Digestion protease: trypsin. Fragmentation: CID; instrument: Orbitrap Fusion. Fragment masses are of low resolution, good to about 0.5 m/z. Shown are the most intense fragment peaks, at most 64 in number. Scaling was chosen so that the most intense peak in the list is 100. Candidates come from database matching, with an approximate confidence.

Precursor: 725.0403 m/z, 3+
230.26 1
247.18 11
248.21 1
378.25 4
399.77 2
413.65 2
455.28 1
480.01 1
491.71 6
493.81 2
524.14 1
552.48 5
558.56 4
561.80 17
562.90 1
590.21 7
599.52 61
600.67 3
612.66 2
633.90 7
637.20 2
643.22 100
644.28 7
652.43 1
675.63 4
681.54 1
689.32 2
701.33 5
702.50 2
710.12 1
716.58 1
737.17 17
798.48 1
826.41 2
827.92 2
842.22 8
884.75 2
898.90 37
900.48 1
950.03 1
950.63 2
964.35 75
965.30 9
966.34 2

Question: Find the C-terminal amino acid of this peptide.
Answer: Methionine [M].

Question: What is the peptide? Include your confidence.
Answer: (+229.16)-EVC(+57.02)AHC(+57.02)EK(+229.16)PLIMPM
Confidence in the match: 99%

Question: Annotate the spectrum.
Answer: 247.18 [y2] | 378.25 [y3] | 491.71 [b8(3+)] | 558.56 [b7(2+)] | 561.80 [b10(3+)] | 590.21 [a3] | 599.52 [b11(3+)] | 643.22 [b12(3+)] | 675.63 [b13(3+)] | 689.32 [b4] | 701.33 [y6] | 702.50 [y6 iso1] | 737.17 [b8(2+)] | 826.41 [b5] | 842.22 [b10(2+)] | 898.90 [b11(2+)] | 964.35 [b12(2+)]

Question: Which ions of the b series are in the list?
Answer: b4, b5, b7, b8, b10, b11, b12 and b13.

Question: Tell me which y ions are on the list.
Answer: y2, y3 and y6.

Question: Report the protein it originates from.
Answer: Malic enzyme (PAPYR_8487, A0ABQ8UD51), residues 327 to 340.

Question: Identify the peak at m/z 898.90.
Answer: The ion observed at m/z 898.90 is b11(2+). It represents the first 11 residues (EVCAHCEKPLI), charge 2+.